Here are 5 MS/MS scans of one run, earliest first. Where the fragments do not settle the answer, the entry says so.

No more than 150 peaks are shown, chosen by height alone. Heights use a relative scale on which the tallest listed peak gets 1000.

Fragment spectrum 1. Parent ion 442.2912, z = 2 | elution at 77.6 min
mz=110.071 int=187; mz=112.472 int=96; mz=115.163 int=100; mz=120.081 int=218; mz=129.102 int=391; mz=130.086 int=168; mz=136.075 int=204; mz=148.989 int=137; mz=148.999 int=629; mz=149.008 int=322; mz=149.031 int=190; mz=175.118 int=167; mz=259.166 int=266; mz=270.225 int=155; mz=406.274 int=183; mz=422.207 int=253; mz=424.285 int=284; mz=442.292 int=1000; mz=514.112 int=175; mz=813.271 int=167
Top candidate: unassigned

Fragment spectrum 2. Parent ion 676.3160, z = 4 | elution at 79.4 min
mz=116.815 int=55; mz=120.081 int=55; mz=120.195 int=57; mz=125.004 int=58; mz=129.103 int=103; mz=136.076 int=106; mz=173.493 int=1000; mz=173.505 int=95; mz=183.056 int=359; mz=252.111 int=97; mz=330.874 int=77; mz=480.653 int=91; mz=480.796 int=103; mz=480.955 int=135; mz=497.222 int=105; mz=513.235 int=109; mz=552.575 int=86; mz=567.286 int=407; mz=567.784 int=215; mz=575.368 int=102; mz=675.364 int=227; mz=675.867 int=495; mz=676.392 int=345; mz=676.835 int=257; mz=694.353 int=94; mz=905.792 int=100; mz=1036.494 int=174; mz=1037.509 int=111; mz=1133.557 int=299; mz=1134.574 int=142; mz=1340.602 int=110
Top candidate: no peptide assigned

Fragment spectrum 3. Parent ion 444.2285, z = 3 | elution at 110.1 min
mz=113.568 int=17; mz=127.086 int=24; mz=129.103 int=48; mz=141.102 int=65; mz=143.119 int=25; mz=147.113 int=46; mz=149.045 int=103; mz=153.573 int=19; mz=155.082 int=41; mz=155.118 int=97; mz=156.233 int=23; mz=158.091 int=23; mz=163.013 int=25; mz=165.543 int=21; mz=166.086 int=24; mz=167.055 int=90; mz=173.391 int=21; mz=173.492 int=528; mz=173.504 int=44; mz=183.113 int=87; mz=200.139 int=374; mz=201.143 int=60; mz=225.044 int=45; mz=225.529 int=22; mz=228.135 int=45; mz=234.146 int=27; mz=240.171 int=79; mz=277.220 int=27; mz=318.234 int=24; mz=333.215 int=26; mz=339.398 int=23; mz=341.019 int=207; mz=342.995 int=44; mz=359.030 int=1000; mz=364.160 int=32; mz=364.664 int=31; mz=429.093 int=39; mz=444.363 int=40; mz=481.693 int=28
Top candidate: no confident match

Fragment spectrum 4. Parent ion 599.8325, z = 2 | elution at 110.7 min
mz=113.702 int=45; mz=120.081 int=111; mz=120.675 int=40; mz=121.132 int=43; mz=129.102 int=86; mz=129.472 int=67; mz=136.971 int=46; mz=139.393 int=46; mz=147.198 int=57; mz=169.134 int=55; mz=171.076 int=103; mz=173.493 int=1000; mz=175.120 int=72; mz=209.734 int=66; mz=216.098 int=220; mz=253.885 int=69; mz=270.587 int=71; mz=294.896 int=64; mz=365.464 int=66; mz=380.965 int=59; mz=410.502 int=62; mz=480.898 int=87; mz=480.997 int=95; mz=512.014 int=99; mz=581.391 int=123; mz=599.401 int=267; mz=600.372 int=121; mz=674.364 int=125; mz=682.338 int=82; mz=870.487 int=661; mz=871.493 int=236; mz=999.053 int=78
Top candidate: SGALPVAWLER
P(correct): 85%
Lower-ranked matches: other (15%)
Stretches of unproven order: S1-A3, P5-V6, A7-E10
Peak annotations: 175.120: y1, 216.098: b3, 674.364: y5, 870.487: y7, 871.493: y7 isotope

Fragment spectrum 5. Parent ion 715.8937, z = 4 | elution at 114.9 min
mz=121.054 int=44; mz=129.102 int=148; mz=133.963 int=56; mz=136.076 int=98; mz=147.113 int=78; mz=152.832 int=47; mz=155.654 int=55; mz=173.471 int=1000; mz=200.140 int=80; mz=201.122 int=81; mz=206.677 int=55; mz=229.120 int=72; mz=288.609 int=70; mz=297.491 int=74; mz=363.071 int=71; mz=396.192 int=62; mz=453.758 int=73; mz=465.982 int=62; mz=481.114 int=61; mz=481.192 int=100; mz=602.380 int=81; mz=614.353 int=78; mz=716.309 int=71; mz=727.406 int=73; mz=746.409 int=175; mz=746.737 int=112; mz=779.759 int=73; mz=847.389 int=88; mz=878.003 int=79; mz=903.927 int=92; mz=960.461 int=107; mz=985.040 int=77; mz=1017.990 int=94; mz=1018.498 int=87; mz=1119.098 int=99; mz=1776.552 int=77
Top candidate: none found

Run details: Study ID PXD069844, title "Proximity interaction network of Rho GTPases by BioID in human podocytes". Species sampled: Homo sapiens. The digest was prepared with trypsin. The experiment used Orbitrap Fusion as its mass spectrometer.